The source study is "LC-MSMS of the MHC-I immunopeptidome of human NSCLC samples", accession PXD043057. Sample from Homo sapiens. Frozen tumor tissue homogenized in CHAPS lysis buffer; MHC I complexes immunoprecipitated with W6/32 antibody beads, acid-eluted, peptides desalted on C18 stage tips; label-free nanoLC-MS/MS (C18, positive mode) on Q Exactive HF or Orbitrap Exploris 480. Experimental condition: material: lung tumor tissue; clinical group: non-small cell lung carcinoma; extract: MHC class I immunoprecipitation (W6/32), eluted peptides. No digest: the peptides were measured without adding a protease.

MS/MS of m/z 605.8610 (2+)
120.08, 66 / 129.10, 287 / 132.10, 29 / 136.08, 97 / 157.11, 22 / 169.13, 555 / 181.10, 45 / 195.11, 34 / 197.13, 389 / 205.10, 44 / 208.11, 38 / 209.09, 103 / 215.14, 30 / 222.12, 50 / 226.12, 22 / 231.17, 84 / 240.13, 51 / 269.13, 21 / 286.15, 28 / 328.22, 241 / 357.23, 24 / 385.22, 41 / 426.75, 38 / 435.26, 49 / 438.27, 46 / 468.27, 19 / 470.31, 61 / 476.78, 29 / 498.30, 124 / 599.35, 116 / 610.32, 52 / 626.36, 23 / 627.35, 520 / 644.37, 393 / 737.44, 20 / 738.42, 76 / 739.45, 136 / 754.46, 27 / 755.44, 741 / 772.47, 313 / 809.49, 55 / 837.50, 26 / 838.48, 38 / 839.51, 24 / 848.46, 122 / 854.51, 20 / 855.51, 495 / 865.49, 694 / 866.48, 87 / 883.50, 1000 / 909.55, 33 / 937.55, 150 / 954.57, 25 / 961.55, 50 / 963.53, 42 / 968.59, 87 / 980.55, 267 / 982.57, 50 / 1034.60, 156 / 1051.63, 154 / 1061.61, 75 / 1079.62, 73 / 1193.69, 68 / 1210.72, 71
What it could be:
#1 REVLEKQPVL 0.99
Elemental formula: C54H95N15O16; Calculated monoisotopic mass: 1209.7081 Da; Precursor error: -0.6 ppm; Backbone bonds with an ion: 8 of 9; Species: Homo sapiens; Precursor neutral mass: 1209.707 Da; Order not shown by the fragments: R1-E2
Fragment ions: {"y1": 132.10, "int(PV-CO)": 169.13, "int(PV)": 197.13, "int(QP)": 226.12, "y2": 231.17, "b2-NH3": 269.13, "b2": 286.15, "y3": 328.22, "a3": 357.23, "b3": 385.22, "y4-H2O": 438.27, "a4": 470.31, "b4": 498.30, "a5": 599.35, "b5-NH3": 610.32, "b5": 627.35, "b6-H2O": 737.44, "b6-NH3": 738.42, "b6": 755.44, "a7": 855.51, "b7-H2O": 865.49, "b7-NH3": 866.48, "b7": 883.50, "b8-NH3": 963.53, "b8": 980.55, "a9": 1051.63, "b9-H2O": 1061.61, "b9": 1079.62, "parent": 1210.72}